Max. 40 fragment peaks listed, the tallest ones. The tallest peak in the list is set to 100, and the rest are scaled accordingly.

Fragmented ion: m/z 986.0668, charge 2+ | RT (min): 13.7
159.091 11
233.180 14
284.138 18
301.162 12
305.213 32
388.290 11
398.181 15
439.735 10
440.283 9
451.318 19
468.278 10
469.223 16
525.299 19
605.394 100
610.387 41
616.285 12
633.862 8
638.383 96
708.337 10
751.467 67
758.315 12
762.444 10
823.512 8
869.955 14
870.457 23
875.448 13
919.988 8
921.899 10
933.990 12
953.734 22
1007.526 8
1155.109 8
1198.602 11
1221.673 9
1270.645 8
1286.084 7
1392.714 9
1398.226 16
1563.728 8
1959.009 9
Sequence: [TMTpro]-YGIIPWNAFPGK[TMTpro] [0.99]
Molecular formula: C84[13C]14H145N17[15N]4O21 | From protein: Neuronal membrane glycoprotein M6-b (GPM6B, Q13491) | Residues: 192-203 | Protein's organism: Homo sapiens | Residues the ladder does not order: P5-F9, P10-G11
Fragment matches:
451.318,y1
605.394,y3
468.278,b1
525.299,b2
638.383,b3
751.467,b4
440.283,a1
610.387,a3
284.138,int. PW
398.181,int. PWN
469.223,int. PWNA
616.285,int. PWNAF
159.091,W immonium
305.213,cleaved tag

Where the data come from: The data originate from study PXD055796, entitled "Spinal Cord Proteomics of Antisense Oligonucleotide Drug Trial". Source species: Homo sapiens. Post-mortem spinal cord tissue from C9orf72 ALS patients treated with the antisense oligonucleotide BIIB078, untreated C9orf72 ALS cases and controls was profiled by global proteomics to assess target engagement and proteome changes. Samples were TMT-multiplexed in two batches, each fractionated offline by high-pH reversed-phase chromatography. Experimental condition: run type: fraction series; material: spinal cord tissue; extract: high-pH reversed-phase peptide fraction; fraction: 49. The enzyme used for digestion was trypsin. For these measurements the instrument was Orbitrap Astral and fragmentation was done by HCD.